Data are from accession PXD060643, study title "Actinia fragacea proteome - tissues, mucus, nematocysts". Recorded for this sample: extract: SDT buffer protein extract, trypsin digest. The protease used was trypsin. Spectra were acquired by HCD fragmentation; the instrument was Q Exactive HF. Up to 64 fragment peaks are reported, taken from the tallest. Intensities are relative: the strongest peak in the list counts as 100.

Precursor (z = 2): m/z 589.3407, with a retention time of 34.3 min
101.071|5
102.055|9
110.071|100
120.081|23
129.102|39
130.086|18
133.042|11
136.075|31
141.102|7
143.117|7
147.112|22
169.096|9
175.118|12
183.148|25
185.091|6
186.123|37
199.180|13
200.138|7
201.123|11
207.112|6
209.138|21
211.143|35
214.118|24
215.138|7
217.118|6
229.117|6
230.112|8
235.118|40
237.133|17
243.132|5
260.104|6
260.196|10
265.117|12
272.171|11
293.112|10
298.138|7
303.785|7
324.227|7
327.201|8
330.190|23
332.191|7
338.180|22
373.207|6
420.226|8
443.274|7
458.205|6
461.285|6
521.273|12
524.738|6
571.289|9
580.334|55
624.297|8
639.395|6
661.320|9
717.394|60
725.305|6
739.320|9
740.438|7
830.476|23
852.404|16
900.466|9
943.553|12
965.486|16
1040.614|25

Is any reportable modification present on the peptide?
Yes, report carbamidomethylation on C8.

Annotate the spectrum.
y1 (147.112), y2 (260.196), y3 (420.226), y4 (521.273), y6 (717.394), y7 (830.476), y8 (943.553), y9 (1040.614), b2 (235.118), b4 (461.285), y1-H2O (129.102), y1-NH3 (130.086), b3-H2O (330.190), b4-H2O (443.274), b6-H2O (639.395), b7-H2O (740.438), b8-H2O (900.466), p-H2O^2 (580.334), int PL-CO (183.148), int VT (201.123), int PL (211.143), int PLL (324.227), int PVTC(cam) (458.205), int PVTC(cam)I (571.289), immonium H (110.071), immonium C(cam) (133.042)

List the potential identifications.
  HPLLPVTC(cam)IK | near certain

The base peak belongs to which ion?
That peak, m/z 110.071, is immonium H: the immonium ion of histidine.

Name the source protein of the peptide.
Gelsolin-like protein 1 (LOC116300249, A0A6P8I8P5, Actinia tenebrosa), residues 345 to 354.

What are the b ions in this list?
b2 and b4.

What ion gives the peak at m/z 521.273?
m/z 521.273 = y4; the last 4 residues (TCIK), charge 1+.